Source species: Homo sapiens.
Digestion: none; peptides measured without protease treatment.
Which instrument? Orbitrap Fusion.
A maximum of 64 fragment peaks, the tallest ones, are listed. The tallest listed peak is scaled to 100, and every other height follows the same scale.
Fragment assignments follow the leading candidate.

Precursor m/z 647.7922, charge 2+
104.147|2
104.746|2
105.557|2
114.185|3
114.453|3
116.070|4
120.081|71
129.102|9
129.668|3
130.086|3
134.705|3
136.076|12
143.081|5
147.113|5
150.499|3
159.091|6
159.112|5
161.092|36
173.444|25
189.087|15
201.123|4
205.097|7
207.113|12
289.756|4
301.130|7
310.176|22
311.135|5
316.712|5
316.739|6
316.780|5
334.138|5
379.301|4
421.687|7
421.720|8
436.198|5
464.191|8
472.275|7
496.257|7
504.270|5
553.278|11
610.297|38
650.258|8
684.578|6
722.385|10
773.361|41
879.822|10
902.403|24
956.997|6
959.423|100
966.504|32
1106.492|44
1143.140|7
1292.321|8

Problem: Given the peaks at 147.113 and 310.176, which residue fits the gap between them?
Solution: The step is 163.063; tyrosine (Y) has residue mass 163.063 and matches it.

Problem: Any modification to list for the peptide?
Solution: No, none.

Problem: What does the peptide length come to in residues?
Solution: Its length is 11 residues.

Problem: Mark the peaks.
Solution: 147.113 y1 +K; 310.176 y2 +Y; 496.257 y3 +W; 553.278 y4 +G; 610.297 y5 +G; 773.361 y6 +Y; 902.403 y7 +E; 959.423 y8 +G; 1106.492 y9 +F; 189.087 b2 +TS; 129.102 y1-18; 130.086 y1-17; 161.092 a2; 205.097 FG internal; 301.130 GGW internal; 334.138 FGE internal; 464.191 YGGW internal; 120.081 imm. F; 136.076 imm. Y; 159.091 imm. W

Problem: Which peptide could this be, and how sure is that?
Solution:
#1 TSFGEYGGWYK - 99%

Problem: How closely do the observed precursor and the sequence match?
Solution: Expected m/z 647.7906; deviation +2.5 ppm.